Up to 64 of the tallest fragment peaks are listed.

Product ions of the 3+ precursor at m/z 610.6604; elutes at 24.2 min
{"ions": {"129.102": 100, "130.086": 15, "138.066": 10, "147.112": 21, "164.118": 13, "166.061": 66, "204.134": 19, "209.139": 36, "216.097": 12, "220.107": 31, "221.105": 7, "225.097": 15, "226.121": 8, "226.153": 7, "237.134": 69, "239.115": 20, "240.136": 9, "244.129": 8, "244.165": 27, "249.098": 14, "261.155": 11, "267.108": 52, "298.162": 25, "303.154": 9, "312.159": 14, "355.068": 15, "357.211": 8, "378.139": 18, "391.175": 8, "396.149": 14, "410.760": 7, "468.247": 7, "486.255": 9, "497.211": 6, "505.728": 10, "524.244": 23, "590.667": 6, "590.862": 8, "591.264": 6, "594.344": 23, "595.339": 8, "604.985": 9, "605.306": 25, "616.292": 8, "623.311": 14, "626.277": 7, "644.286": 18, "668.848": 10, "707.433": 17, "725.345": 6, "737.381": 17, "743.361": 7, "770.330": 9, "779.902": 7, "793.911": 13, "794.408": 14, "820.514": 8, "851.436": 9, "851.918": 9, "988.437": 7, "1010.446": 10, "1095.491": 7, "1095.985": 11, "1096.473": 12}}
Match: KDLHDANTDLIGRHPK
Match probability: 0.99
Chemical formula: C78H128N26O25 | Theoretical neutral mass: 1828.9544 Da | Precursor mass error: +2.7 ppm | Measured neutral mass: 1828.959 Da | Order not fixed by the main ion series: D5-D9, G12-H14
Peak assignments:
m/z 129.102: y1-18
m/z 130.086: y1-17
m/z 147.112: y1
m/z 226.121: b2-18
m/z 226.153: y2-18
m/z 244.129: b2
m/z 244.165: y2
m/z 357.211: b3
m/z 410.760: y7(2+)
m/z 497.211: b9-17(2+)
m/z 505.728: b9(2+)
m/z 594.344: y5
m/z 604.985: p-17(3+)
m/z 668.848: y12(2+)
m/z 707.433: y6
m/z 737.381: y13(2+)
m/z 793.911: b14(2+)
m/z 794.408: b14(2+) isotope
m/z 820.514: y7
m/z 851.436: y15(2+)
m/z 1010.446: b9

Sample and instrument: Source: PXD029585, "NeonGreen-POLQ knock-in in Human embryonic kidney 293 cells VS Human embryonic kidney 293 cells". This sample is of Homo sapiens origin. Sample conditions: strain: HEK-293T; material: nuclear extract; extract: mNeonGreen-Trap immunoprecipitation. Protein cleavage by trypsin. MS2 spectra: HCD, acquired on Orbitrap Exploris 480.